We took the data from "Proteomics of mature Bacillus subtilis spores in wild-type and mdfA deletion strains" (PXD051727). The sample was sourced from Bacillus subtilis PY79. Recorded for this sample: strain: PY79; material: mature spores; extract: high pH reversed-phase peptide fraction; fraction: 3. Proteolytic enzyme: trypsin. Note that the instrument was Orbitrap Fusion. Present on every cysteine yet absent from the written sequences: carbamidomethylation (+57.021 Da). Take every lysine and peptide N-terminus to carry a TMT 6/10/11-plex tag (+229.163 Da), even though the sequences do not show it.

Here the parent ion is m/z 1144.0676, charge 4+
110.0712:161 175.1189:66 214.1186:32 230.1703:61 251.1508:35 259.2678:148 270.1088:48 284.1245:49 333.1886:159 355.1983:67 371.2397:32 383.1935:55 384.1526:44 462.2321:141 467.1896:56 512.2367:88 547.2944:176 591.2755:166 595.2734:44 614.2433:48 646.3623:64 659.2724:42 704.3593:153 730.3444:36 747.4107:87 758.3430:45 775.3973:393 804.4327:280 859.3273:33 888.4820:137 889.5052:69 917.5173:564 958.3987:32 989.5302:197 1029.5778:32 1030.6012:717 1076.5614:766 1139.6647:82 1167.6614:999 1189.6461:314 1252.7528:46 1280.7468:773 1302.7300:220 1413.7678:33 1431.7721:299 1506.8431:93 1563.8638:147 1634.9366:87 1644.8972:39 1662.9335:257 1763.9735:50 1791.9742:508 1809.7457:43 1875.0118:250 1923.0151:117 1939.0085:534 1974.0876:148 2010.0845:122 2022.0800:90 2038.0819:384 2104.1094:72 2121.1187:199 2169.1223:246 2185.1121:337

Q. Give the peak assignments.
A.
1167.6614: b9
1280.7468: b10
1076.5614: y10
1030.6012: b8
917.5173: b7
1791.9742: b15
775.3973: y7
1189.6461: y11
1431.7721: y13
804.4327: b6
1662.9335: b14
2169.1223: b18
1302.7300: y12
989.5302: y9
547.2944: b3
591.2755: y5
110.0712: imm H
333.1886: y3
704.3593: y6
1563.8638: b13
462.2321: y4
888.4820: y8
1923.0151: b16
1506.8431: b12
2022.0800: b17
512.2367: internal-PEGVE
747.4107: b5
1634.9366: a14
1139.6647: a9
175.1189: y1
646.3623: b4
230.1703: tag ion
383.1935: internal-PEGV
1763.9735: a15
284.1245: internal-PEG
614.2433: internal-PGDNTE
270.1088: internal-PGD
1252.7528: a10
384.1526: internal-PGDN
1644.8972: y15
251.1508: internal-IH
1413.7678: y13-H2O
214.1186: internal-NV

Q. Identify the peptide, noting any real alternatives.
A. TTDVTGIIHLPEGVEMVM[Oxidation]PGDNTEM[Oxidation]NVELISTIAIEEGTR - 0.90; TTDVTGIIHLPEGVEM[Oxidation]VMPGDNTEM[Oxidation]NVELISTIAIEEGTR - 0.05
The fragments leave the site open.

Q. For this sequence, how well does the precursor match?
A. Referenced to the computed m/z of 1144.0695, the error is -1.6 ppm.